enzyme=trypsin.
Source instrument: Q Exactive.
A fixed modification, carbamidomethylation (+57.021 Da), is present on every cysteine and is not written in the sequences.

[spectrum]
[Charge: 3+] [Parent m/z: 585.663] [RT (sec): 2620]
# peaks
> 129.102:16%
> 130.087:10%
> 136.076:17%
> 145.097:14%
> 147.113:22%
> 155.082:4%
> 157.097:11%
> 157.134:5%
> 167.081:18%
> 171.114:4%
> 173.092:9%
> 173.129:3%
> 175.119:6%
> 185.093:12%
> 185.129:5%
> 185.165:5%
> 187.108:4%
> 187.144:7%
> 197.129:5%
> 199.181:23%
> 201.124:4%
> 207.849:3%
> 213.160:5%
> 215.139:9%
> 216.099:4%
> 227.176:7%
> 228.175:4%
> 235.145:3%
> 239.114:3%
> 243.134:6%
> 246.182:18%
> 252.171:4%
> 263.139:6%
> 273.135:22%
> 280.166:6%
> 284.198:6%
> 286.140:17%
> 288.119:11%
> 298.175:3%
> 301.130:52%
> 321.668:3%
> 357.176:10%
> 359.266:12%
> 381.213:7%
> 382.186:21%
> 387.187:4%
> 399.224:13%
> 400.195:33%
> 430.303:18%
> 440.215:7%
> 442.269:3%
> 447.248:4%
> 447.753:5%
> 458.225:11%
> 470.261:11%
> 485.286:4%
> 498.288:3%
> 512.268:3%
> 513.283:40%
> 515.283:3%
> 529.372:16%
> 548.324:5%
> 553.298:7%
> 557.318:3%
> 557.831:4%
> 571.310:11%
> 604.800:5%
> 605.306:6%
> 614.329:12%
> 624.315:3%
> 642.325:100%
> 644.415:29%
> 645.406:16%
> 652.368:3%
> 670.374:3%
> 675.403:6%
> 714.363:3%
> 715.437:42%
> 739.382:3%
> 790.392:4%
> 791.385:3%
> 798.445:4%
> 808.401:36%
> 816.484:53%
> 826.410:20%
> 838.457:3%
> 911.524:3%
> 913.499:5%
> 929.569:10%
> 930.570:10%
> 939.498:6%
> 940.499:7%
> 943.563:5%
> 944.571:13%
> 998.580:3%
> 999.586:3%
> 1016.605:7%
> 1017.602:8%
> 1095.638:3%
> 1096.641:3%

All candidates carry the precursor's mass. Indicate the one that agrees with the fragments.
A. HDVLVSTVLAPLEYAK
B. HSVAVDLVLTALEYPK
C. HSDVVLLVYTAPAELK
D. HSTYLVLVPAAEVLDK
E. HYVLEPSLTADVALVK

Candidate E, HYVLEPSLTADVALVK.

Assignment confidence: 0.99
Marked peaks:
y(1)-H2O 129.102
y(1)-NH3 130.087
immonium Y 136.076
internal TA-CO 145.097
y(1) 147.113
internal TA-H2O 155.082
internal PS-CO 157.097
internal AL-CO 157.134
internal PS-H2O 167.081
internal VA 171.114
internal TA 173.092
internal SL-CO 173.129
internal PS 185.093
internal AL 185.129
internal VL-CO 185.165
internal LT-CO 187.144
internal LT-H2O 197.129
internal SL 201.124
internal VL 213.160
internal LT 215.139
internal YV-CO 235.145
internal LE 243.134
y(2) 246.182
internal YV 263.139
a(2) 273.135
internal PSL-H2O 280.166
internal VAL 284.198
internal ADV 286.140
internal TAD 288.119
internal PSL 298.175
b(2) 301.130
b(5)^2+ 321.668
internal ADVA 357.176
y(3) 359.266
b(3)-H2O 382.186
internal TADV 387.187
internal PSLT 399.224
b(3) 400.195
y(4) 430.303
internal PSLTA 470.261
a(4) 485.286
b(4) 513.283
y(5) 529.372
y(11)-H2O^2+ 548.324
b(11)-H2O^2+ 604.800
b(11)-H2O^2+ iso1 605.306
a(5) 614.329
b(5)-H2O 624.315
b(5) 642.325
y(7) 715.437
b(6) 739.382
b(7)-H2O 808.401
y(8) 816.484
b(7) 826.410
y(9) 929.569
y(9) iso1 930.570
b(8) 939.498
y(10) 1016.605
y(10) iso1 1017.602
y(11)-H2O 1095.638
y(11)-H2O iso1 1096.641